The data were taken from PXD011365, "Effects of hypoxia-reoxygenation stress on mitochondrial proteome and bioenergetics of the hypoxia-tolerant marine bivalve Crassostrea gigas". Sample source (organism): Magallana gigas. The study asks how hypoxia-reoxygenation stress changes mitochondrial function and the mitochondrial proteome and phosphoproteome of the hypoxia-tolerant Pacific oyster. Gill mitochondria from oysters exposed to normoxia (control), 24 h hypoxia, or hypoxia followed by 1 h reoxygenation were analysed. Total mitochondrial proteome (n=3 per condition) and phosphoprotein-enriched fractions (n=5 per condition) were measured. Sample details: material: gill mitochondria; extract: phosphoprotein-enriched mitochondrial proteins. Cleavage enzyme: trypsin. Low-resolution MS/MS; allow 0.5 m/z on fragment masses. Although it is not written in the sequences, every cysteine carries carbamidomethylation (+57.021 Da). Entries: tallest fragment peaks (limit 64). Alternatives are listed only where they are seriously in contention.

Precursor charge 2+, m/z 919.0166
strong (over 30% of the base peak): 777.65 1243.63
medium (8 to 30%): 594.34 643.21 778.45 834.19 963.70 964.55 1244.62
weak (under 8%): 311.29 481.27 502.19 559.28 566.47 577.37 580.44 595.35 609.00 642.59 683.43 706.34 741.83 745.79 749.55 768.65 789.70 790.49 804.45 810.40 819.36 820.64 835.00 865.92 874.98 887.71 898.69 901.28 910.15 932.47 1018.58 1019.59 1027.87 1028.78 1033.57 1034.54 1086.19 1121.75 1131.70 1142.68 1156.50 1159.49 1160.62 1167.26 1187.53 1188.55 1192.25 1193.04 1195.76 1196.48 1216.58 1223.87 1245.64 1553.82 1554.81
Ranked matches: {"AVLPNVPITLIM[Oxidation]GGPGSGK": "99%"}
Modifications: oxidation on M12
Intensity explained: 57%
Bonds covered: 8 of 18
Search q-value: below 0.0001
Measured neutral mass: 1836.019 Da
Residues whose order the peaks leave open: A1-V2, P4-V6, P7-I8, T9-L10, G14-K19
What each peak is:
- y6, 502.19
- y7, 559.28
- b6-NH3, 577.37
- b6, 594.34
- b6 isotope, 595.35
- y8, 706.34
- y16^2, 777.65
- b8, 804.45
- y9, 819.36
- y17^2, 834.19
- b10, 1018.58
- y11, 1033.57
- y11 isotope, 1034.54
- b11, 1131.70
- y13, 1243.63
- y13 isotope, 1244.62
- y16, 1553.82
- y16 isotope, 1554.81